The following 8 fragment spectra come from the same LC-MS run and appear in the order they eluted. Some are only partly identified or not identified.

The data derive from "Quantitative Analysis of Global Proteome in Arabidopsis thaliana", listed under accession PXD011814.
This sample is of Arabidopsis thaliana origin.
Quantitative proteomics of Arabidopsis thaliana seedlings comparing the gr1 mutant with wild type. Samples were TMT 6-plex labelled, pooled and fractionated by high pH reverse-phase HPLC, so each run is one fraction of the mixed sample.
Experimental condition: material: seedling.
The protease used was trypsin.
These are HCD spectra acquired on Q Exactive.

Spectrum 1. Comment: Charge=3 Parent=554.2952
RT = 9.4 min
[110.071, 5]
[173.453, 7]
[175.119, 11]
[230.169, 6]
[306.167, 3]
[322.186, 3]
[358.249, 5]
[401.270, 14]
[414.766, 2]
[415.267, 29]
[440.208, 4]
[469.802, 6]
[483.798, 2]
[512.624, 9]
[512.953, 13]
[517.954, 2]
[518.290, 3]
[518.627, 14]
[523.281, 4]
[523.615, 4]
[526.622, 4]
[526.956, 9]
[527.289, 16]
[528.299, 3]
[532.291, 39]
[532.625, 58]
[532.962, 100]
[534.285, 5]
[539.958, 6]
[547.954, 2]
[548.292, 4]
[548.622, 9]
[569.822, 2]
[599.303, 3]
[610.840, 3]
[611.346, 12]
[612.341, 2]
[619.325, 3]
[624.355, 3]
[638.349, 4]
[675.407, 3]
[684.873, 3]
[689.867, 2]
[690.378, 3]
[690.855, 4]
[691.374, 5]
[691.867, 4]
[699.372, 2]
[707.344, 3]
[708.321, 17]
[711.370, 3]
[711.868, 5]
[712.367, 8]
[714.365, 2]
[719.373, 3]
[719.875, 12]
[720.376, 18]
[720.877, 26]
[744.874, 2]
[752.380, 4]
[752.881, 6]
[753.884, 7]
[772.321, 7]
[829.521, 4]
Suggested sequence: no confident match

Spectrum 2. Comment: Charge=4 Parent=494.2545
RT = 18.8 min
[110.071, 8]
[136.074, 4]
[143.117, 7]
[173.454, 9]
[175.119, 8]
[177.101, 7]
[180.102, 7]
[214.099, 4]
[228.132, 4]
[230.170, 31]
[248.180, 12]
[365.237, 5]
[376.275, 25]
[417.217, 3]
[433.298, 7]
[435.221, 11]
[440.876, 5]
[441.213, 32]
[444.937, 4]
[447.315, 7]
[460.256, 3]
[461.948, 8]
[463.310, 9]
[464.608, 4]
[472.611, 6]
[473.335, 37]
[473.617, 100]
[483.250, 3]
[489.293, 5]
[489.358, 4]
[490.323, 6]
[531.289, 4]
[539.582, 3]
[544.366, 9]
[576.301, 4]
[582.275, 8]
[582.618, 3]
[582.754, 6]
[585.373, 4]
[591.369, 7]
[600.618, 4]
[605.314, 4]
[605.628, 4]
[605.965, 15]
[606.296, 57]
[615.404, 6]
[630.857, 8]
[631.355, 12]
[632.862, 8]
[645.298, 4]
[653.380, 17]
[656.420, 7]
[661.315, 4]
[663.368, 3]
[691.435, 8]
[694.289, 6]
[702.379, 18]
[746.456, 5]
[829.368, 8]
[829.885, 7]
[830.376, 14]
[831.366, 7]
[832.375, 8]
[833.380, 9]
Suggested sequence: unassigned

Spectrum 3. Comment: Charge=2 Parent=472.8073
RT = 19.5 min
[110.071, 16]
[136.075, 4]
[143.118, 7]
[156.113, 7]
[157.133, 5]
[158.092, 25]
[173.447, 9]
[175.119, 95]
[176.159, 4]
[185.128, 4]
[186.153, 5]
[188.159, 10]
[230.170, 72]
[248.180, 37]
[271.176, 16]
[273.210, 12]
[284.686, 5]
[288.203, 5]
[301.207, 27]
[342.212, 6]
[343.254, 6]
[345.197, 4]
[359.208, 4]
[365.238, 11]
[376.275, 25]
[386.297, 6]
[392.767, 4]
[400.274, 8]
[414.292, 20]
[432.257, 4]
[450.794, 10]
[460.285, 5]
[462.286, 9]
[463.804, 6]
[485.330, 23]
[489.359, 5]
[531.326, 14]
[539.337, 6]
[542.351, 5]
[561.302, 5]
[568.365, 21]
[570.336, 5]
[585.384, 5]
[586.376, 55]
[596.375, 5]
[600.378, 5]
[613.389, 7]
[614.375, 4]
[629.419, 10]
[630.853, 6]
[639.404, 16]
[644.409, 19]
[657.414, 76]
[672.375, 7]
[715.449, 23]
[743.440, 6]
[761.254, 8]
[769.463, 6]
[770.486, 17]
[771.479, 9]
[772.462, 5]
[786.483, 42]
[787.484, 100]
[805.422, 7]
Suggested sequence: [TMT6plex]-AIATALR, strong
Molecular formula: C39[13C]4H78N11[15N]O11; Calculated monoisotopic mass: 943.6018 Da; Cleavages seen: 6 of 6; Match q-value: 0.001
What each peak is:
int(IA-CO)	157.133
y1-NH3	158.092
y1	175.119
int(IA)	185.128
tag ion	230.170
y2-NH3	271.176
a1	273.210
y2	288.203
b1	301.207
y3-NH3	342.212
a2	386.297
b2	414.292
y4	460.285
precursor-H2O++	463.804
b3	485.330
y5	531.326
b4-H2O	568.365
b4	586.376
a5	629.419
b5-H2O	639.404
y6	644.409
b5	657.414

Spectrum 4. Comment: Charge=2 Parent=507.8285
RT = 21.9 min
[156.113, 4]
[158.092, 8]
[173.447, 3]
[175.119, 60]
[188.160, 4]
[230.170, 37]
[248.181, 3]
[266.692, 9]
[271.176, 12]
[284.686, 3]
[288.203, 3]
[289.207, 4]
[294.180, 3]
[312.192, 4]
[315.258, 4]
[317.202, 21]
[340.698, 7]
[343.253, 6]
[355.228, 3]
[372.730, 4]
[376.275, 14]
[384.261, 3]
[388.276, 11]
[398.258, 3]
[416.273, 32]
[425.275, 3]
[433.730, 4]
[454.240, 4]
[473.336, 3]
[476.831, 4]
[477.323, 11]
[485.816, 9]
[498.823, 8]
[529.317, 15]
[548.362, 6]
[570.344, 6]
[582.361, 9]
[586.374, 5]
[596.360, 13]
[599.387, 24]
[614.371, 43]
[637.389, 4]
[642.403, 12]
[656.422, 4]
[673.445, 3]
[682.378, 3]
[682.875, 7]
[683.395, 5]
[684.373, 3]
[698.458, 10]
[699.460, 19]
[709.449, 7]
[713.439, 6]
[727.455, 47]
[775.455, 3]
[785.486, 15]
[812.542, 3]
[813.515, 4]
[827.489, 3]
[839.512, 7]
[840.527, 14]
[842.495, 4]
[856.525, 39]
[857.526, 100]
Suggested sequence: [TMT6plex]-SVPTLIR, moderate
What each peak is:
y1-NH3	158.092
y1	175.119
tag ion	230.170
y2-NH3	271.176
y2	288.203
a1	289.207
int(PTL-H2O)	294.180
int(PTL)	312.192
b1	317.202
y3-NH3	384.261
a2	388.276
b2-H2O	398.258
b2	416.273
int(PTLI)	425.275
precursor-H2O++	498.823
y5-NH3	582.361
a4	586.374
b4-H2O	596.360
y5	599.387
b4	614.371
y6	698.458
a5	699.460
b5-H2O	709.449
b5	727.455

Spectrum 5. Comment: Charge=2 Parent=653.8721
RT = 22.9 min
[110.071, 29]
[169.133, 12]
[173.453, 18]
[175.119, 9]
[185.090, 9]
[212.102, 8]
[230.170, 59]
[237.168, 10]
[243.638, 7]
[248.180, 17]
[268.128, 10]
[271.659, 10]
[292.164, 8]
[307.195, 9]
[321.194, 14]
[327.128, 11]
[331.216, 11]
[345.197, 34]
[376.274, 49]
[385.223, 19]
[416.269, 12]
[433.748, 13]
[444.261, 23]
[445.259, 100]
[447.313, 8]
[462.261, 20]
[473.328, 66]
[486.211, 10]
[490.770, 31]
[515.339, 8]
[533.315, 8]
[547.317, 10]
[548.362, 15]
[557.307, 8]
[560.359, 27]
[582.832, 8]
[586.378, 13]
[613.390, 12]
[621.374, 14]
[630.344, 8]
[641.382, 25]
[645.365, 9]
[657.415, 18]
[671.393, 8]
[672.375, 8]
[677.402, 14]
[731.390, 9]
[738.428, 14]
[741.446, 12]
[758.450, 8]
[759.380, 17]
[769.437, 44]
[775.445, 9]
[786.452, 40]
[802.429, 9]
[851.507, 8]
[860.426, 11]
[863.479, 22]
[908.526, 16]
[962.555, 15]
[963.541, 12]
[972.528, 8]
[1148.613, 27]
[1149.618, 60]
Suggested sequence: [TMT6plex]-DVWETAK[TMT6plex], strong
Molecular formula: C54[13C]8H97N11[15N]2O17; Calculated monoisotopic mass: 1305.7334 Da; Cleavages seen: 6 of 6; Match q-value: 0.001
What each peak is:
tag ion	230.170
b1	345.197
y1	376.274
a2	416.269
b2	444.261
y2	447.313
y3	548.362
b3	630.344
precursor-NH3++	645.365
y4	677.402
a4	731.390
b4	759.380
b5	860.426
y5	863.479
y6	962.555

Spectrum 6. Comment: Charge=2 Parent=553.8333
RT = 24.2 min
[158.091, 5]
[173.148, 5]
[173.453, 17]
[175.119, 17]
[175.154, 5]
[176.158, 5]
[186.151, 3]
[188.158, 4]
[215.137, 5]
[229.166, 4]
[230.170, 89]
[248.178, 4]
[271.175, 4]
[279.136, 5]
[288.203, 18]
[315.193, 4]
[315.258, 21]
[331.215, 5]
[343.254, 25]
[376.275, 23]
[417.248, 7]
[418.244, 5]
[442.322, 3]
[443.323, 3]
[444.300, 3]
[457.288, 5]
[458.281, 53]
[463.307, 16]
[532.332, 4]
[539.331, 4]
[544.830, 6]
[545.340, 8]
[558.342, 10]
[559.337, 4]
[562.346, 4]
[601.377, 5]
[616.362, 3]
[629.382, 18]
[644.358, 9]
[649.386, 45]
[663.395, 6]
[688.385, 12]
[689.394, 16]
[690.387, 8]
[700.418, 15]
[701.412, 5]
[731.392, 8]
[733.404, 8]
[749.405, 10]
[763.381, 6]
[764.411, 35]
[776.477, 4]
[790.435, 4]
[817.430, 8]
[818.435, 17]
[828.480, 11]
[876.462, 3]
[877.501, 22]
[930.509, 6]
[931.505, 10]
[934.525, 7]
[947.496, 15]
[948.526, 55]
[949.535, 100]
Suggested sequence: unidentified

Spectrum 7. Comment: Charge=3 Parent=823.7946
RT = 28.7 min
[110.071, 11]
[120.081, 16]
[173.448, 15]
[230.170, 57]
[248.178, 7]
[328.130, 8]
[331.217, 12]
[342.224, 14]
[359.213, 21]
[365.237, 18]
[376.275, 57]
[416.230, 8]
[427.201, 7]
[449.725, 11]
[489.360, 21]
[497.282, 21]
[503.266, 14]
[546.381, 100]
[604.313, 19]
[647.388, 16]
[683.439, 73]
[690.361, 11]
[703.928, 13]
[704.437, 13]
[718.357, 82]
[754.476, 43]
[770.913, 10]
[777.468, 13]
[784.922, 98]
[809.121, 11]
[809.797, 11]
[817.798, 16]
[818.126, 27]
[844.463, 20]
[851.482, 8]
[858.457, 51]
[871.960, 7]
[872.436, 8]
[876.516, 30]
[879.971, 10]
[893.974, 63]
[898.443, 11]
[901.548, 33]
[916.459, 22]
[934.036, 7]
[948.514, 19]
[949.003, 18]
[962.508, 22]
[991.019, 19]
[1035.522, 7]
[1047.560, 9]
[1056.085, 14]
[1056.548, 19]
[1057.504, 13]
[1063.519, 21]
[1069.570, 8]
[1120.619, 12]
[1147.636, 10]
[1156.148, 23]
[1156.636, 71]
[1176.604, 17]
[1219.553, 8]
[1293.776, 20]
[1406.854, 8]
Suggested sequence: not identified

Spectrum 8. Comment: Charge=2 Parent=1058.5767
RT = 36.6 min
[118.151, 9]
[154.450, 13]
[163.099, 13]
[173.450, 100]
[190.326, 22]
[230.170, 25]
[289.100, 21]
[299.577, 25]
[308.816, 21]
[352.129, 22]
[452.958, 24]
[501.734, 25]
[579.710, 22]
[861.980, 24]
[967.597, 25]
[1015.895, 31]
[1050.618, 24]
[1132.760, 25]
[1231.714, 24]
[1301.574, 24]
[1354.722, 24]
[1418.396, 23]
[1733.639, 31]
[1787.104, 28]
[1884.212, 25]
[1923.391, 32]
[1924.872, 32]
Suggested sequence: unknown